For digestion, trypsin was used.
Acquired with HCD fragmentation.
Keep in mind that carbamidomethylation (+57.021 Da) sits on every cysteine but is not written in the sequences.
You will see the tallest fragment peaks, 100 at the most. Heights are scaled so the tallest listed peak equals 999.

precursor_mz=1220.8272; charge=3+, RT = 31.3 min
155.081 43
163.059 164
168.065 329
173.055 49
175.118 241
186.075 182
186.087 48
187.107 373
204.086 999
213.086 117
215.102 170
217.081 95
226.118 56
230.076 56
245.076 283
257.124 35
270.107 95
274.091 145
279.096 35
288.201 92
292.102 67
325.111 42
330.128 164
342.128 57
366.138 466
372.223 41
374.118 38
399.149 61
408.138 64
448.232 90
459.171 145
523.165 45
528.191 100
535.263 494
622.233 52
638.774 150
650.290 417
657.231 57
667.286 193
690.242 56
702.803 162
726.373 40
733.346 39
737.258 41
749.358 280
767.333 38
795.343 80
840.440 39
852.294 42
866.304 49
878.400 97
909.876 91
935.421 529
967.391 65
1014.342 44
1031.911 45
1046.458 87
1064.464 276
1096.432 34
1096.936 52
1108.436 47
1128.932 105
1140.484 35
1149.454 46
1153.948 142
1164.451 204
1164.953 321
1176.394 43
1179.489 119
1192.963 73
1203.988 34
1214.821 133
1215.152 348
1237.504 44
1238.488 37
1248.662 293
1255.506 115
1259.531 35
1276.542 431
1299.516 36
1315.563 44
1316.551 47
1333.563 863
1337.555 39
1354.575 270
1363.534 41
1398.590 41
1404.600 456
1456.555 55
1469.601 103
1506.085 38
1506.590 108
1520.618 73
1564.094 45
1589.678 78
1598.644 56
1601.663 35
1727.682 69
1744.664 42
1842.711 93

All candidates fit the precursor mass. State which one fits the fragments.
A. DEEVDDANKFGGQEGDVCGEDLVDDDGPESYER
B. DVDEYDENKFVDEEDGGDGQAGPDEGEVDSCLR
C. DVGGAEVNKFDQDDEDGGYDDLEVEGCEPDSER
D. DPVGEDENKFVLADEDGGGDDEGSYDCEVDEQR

(B)
The counts of b and y ions that match are 3 for A, 42 for B, 2 for C and 3 for D.

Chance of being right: 99%
Peak assignments: 155.081 = GP internal, 173.055 = DG internal, 175.118 = y1, 186.087 = GQ internal, 187.107 = a2, 213.086 = PD internal, 215.102 = b2, 217.081 = DE-CO internal, 226.118 = AGP internal, 230.076 = DGG internal, 245.076 = DE internal, 257.124 = GQA internal, 270.107 = GPD internal, 279.096 = YD internal, 288.201 = y2, 330.128 = b3, 342.128 = PDE internal, 374.118 = DEE internal, 399.149 = GPDE internal, 408.138 = DEY internal, 448.232 = y3, 459.171 = b4, 523.165 = DEYD internal, 528.191 = PDEGE internal, 535.263 = y4, 622.233 = b5, 638.774 = y11^2+, 650.290 = y5, 667.286 = y12^2+, 702.803 = y13^2+, 737.258 = b6, 749.358 = y6, 795.343 = y15^2+, 866.304 = b7, 878.400 = y7, 909.876 = y18^2+, 935.421 = y8, 967.391 = y19^2+, 1031.911 = y20^2+, 1046.458 = y9-H2O, 1064.464 = y9, 1096.432 = y21^2+, 1096.936 = y21^2+ M+1, 1108.436 = b9, 1128.932 = b20^2+, 1149.454 = y31^3+, 1153.948 = y22^2+, 1164.451 = b21^2+, 1164.953 = b21^2+ M+1, 1179.489 = y10, 1192.963 = b22^2+, 1214.821 = prec-H2O^3+, 1215.152 = prec-NH3^3+, 1237.504 = b10-H2O, 1238.488 = b10-NH3, 1255.506 = b10, 1276.542 = y11, 1315.563 = y12-H2O, 1333.563 = y12, 1337.555 = b11-NH3, 1354.575 = b11, 1363.534 = b25^2+, 1404.600 = y13, 1456.555 = b27^2+, 1469.601 = b12, 1506.085 = b28^2+, 1506.590 = b28^2+ M+1, 1589.678 = y15, 1598.644 = b13, 1727.682 = b14, 1842.711 = b15